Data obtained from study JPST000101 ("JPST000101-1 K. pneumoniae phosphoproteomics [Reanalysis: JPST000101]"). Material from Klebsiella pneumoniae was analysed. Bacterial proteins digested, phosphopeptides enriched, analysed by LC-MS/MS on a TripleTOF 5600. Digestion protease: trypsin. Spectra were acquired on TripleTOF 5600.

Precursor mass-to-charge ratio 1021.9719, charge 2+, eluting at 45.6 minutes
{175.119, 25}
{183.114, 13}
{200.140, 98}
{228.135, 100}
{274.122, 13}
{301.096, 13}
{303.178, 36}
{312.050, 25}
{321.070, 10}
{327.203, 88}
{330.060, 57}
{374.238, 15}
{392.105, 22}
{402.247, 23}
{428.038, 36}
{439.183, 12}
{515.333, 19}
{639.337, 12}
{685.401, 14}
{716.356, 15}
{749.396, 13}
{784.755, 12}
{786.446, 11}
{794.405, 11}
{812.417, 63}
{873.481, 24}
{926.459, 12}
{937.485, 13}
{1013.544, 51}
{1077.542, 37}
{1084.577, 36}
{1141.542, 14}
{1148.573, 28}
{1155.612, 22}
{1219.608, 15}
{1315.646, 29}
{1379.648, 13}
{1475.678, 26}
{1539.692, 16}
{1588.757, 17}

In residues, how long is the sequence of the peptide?
Length: 18 residues.

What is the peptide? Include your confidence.
1) NIVLC(+57.02)C(+57.02)AAGM(+15.99)STSM(+15.99)LVQR - 0.90

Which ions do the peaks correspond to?
y1 175.119 | a2 200.140 | b2 228.135 | y2 303.178 | b3 327.203 | internal-C(+57.02)C(+57.02)A 392.105 | y3 402.247 | y4 515.333 | y6-CH4SO 685.401 | y6 749.396 | y7-CH4SO 786.446 | y8-CH4SO 873.481 | y8 937.485 | y10-CH4SO 1077.542 | y10 1141.542 | y11-CH4SO 1148.573 | y12-CH4SO 1219.608 | y13-CH4SO 1379.648

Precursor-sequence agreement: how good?
The calculated m/z equals 1021.9781; accordingly, the error equals -6.1 ppm.